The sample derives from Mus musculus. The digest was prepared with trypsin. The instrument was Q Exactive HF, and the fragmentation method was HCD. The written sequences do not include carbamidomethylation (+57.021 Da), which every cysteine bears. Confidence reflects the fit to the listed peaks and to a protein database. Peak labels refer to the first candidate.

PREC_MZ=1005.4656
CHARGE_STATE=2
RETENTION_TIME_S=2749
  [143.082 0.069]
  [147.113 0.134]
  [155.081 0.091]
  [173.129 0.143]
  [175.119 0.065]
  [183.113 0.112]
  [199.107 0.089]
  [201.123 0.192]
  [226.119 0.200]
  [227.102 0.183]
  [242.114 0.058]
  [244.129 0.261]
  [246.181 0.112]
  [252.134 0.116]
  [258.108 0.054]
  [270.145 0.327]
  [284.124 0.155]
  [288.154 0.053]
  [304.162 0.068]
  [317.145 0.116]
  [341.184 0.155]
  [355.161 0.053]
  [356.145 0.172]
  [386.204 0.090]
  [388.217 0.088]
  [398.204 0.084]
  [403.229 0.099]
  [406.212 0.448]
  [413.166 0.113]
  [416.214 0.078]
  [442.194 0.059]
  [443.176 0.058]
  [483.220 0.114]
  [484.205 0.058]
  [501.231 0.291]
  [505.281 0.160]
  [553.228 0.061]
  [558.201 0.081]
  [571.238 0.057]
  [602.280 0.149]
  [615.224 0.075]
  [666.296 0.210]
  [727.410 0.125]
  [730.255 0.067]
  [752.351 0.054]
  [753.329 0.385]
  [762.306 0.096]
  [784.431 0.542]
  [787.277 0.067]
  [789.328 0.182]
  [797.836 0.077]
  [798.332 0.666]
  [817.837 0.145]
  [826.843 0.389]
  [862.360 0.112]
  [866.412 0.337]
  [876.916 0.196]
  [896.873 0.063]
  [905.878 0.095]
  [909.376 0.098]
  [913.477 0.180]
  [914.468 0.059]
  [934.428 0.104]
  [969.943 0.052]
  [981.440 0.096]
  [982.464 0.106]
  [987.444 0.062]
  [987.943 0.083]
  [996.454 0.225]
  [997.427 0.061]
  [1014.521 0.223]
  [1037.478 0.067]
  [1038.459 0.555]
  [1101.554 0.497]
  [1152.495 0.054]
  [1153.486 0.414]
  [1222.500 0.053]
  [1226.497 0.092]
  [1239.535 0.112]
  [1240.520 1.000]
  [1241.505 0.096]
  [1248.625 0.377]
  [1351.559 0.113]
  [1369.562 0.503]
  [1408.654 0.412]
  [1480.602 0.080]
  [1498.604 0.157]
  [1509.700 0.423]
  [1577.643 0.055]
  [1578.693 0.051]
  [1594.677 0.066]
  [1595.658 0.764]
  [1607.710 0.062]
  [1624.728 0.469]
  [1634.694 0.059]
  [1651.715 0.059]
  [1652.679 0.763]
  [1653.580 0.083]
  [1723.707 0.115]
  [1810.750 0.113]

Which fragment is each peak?
784.431 is y7, 1101.554 is y10, 1624.728 is y14, 1509.700 is y13, 1408.654 is y12, 1248.625 is y11, 501.231 is b5, 996.454 is precursor-H2O^2, 1014.521 is y9, 876.916 is y15^2, 913.477 is y8, 284.124 is internal EGP, 602.280 is b6, 727.410 is y6, 483.220 is b5-H2O, 934.428 is y16^2, 403.229 is y3, 909.376 is b8, 762.306 is b7, 1226.497 is b11, 386.204 is b4, 143.082 is b2, 304.162 is y2, 175.119 is y1, 1607.710 is b15, 484.205 is b5-NH3, 258.108 is b3, 969.943 is y17^2

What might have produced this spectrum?
1. AADKDTCFSTEGPNLVT[+27.9949]R	strong, 90%

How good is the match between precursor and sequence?
Referenced to the computed m/z of 1005.4653, the error is +0.3 ppm.

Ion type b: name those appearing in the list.
b2, b3, b4, b5, b6, b7, b8, b11 and b15.

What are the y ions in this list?
y1, y2, y3, y6, y7, y8, y9, y10, y11, y12, y13, y14, y15, y16 and y17.

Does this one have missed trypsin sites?
missed=1; after K4.